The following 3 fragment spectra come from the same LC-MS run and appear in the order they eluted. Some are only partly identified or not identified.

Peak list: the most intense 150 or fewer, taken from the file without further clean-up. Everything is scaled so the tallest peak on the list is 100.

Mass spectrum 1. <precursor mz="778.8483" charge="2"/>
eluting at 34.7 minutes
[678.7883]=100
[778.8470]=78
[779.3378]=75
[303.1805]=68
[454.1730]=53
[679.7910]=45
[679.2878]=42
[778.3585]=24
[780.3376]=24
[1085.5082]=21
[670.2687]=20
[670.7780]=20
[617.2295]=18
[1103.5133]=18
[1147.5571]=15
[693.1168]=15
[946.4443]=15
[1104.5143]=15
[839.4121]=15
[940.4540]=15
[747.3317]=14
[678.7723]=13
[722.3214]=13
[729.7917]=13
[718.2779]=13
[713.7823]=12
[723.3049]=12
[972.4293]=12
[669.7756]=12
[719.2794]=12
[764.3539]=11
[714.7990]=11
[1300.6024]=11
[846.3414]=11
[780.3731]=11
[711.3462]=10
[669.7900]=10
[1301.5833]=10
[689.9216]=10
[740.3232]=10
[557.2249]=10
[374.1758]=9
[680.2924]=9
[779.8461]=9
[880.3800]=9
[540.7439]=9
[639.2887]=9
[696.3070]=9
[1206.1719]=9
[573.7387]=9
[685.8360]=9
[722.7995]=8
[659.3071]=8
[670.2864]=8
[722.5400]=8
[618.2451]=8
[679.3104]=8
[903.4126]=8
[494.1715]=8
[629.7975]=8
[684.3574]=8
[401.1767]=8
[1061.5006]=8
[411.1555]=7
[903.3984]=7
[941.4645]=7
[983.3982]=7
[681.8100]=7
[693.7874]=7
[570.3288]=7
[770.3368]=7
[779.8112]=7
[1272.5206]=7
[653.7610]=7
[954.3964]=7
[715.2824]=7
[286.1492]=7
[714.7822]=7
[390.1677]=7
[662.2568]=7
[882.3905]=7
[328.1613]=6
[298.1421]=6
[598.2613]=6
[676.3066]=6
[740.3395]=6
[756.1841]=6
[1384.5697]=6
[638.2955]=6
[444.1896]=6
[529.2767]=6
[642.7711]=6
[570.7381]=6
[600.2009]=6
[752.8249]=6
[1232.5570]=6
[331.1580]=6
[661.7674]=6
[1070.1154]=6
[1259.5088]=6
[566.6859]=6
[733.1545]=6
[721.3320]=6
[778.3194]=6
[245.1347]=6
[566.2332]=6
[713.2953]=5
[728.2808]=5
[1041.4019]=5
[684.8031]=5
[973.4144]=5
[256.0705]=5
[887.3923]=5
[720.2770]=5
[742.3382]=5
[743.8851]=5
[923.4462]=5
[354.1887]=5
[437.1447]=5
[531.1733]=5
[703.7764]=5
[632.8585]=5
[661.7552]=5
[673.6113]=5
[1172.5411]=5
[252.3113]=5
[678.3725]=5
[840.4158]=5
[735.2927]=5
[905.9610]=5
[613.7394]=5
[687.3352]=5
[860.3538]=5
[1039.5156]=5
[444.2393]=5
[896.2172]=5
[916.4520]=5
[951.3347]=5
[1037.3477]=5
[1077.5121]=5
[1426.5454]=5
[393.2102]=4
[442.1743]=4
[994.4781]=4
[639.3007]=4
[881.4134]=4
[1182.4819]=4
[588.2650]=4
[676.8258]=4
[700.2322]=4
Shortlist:
1. ISPFEHQTYC(triox)QR [90%]
Precursor mass error: +6.1 ppm; Matched intensity: 41%
Peaks accounted for: 303.1805 [y2 +QR], 454.1730 [y3 +C(triox)], 617.2295 [y4 +Y], 718.2779 [y5 +T], 846.3414 [y6 +Q], 983.3982 [y7 +H], 1259.5088 [y9 +FE], 678.7883 [y10^2 +P], 711.3462 [b6], 839.4121 [b7 +Q], 940.4540 [b8 +T], 1103.5133 [b9 +Y], 286.1492 [y2-NH3], 437.1447 [y3-NH3], 600.2009 [y4-NH3], 669.7756 [y10-H2O^2], 670.2687 [y10-NH3^2], 1426.5454 [y11-NH3], 713.2953 [y11-H2O^2], 713.7823 [y11-NH3^2], 1085.5082 [b9-H2O], 770.3368 [prec-NH3^2], 778.8470 [prec^2], 639.2887 [int(PFEHQ)], 740.3395 [int(PFEHQT)], 679.2878 [y10^2 iso1], 679.7910 [y10^2 iso2], 680.2924 [y10^2 iso3], 719.2794 [y5 iso1], 720.2770 [y5 iso2], 840.4158 [b7 iso1], 941.4645 [b8 iso1], 1104.5143 [b9 iso1]

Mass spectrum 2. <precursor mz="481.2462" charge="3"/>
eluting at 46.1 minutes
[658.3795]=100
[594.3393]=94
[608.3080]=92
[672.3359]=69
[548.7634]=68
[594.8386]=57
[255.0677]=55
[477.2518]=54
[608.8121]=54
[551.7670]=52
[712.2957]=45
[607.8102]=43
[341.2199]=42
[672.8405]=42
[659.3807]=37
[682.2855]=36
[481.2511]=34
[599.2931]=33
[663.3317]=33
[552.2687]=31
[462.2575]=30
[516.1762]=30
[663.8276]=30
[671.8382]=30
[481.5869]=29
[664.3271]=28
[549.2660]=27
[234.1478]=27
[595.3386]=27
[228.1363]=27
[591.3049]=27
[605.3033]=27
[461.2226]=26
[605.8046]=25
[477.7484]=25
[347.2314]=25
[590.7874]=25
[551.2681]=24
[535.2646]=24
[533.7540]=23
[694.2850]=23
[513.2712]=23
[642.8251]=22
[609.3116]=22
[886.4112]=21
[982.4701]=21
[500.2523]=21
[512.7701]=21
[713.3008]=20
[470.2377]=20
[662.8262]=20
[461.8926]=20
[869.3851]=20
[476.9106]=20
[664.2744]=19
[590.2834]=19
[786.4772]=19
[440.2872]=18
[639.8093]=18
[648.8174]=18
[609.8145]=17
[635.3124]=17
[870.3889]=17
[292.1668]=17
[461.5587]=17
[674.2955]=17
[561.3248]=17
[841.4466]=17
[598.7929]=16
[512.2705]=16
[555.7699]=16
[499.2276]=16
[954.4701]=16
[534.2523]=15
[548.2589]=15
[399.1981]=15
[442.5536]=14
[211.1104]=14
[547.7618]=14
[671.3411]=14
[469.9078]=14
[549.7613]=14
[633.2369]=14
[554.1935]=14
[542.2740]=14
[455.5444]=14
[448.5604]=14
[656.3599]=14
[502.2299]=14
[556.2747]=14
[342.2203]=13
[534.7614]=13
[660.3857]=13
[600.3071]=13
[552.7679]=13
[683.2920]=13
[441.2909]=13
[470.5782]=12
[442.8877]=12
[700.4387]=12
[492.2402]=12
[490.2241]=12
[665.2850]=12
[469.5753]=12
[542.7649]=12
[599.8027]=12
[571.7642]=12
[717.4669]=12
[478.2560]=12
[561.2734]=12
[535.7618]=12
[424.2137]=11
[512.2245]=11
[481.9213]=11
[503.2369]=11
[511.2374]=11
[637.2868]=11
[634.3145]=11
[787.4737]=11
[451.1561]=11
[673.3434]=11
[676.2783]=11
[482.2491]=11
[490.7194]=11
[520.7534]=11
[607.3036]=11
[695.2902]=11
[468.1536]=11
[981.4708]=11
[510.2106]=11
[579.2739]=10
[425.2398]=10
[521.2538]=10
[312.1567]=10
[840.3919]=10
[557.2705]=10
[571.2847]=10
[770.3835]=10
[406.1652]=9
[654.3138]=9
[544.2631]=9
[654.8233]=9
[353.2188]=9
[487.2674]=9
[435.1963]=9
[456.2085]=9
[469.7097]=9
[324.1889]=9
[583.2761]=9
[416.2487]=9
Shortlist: no peptide assigned

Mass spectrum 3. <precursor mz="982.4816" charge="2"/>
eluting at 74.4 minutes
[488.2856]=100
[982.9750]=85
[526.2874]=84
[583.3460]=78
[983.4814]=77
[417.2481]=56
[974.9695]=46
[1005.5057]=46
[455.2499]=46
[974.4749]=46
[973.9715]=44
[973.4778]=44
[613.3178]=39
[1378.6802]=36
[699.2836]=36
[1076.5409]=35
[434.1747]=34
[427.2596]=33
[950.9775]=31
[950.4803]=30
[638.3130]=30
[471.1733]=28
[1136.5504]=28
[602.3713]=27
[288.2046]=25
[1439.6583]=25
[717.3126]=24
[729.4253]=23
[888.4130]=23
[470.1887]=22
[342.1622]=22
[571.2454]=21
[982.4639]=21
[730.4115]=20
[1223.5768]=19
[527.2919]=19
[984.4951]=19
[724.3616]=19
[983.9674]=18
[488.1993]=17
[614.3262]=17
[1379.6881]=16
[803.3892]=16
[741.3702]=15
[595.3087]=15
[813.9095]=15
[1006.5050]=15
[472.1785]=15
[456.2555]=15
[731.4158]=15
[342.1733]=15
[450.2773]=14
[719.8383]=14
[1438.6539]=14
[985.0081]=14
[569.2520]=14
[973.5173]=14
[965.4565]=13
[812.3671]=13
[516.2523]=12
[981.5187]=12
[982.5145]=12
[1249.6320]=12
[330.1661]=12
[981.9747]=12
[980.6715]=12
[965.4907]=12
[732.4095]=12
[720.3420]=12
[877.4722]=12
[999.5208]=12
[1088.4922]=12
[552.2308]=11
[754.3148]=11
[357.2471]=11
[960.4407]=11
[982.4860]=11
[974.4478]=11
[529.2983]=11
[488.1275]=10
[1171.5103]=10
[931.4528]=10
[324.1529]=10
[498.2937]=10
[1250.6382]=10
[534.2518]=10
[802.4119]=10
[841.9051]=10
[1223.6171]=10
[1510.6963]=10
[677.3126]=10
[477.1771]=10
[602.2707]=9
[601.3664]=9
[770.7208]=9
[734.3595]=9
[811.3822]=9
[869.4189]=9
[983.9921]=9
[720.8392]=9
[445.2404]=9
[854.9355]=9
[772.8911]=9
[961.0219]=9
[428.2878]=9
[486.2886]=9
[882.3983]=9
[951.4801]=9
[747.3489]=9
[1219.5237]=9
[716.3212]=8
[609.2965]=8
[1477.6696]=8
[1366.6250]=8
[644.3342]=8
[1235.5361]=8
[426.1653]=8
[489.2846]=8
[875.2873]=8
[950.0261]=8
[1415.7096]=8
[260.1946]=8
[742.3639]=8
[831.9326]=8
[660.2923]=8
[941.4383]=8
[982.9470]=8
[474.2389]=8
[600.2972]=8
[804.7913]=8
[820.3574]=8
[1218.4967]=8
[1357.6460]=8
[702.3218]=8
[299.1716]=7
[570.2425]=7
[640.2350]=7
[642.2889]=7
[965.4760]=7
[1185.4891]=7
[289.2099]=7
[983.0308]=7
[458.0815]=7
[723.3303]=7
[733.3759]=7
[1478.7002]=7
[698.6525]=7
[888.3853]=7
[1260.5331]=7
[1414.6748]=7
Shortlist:
1. LTDLAS(fo)QMAEM(ox)QLAELR [50%]
2. (fo)-LTDLASQMAEM(ox)QLAELR [30%]
3. another sequence or form [20%]
These differ only in where the modification sits.
Peaks accounted for for the leading candidate: 288.2046 [y2 +LR], 417.2481 [y3 +E], 488.2856 [y4 +A], 601.3664 [y5 +L], 729.4253 [y6 +Q], 1005.5057 [y8 +EM(ox)], 1076.5409 [y9 +A], 330.1661 [b3 +LTD], 888.4130 [b8], 1088.4922 [b10 +AE], 1235.5361 [b11 +M(ox)], 941.4383 [b9-H2O], 1218.4967 [b11-NH3], 950.4803 [prec-CH4SO^2], 973.4778 [prec-H2O^2], 289.2099 [y2 iso1], 489.2846 [y4 iso1], 950.9775 [prec-CH4SO^2 iso1], 951.4801 [prec-CH4SO^2 iso2], 973.9715 [prec-H2O^2 iso1], 974.4749 [prec-H2O^2 iso2], 974.9695 [prec-H2O^2 iso3], 1006.5050 [y8 iso1]

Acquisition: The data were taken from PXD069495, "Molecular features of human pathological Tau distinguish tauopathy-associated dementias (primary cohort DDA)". Sample source (organism): Homo sapiens. Recorded for this sample: material: cerebral cortex; clinical group: chronic traumatic encephalopathy; extract: sarkosyl-insoluble fraction. Enzyme used for proteolysis: trypsin. Spectra were acquired on timsTOF Pro.